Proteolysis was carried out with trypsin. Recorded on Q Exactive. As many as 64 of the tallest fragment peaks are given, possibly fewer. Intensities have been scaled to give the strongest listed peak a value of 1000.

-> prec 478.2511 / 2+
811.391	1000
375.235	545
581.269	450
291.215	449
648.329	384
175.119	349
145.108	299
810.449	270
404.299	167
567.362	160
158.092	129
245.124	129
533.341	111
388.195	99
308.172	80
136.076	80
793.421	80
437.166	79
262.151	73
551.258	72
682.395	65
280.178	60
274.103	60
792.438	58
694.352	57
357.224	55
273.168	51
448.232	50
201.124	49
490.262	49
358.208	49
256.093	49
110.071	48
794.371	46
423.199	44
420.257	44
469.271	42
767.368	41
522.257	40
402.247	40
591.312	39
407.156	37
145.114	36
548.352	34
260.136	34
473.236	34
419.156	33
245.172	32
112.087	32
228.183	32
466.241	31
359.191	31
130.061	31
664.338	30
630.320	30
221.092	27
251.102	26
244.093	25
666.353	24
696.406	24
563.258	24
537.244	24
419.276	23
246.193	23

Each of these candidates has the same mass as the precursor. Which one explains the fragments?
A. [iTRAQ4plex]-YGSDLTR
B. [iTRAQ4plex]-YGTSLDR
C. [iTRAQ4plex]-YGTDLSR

Option: C; peptide: [iTRAQ4plex]-YGTDLSR.

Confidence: 99%
Annotation: [(375.235, "y3"), (581.269, "b4"), (648.329, "y6"), (175.119, "y1"), (145.108, "tag ion"), (158.092, "y1-NH3"), (245.124, "y2-NH3"), (308.172, "b1"), (136.076, "imm Y"), (262.151, "y2"), (280.178, "a1"), (274.103, "int(GTD)"), (694.352, "b5"), (357.224, "y3-H2O"), (448.232, "b3-H2O"), (201.124, "int(LS)"), (490.262, "y4"), (358.208, "y3-NH3"), (256.093, "int(GTD-H2O)"), (591.312, "y5"), (473.236, "y4-NH3"), (112.087, "imm R-NH3"), (466.241, "b3"), (630.320, "y6-H2O"), (666.353, "a5"), (563.258, "b4-H2O")]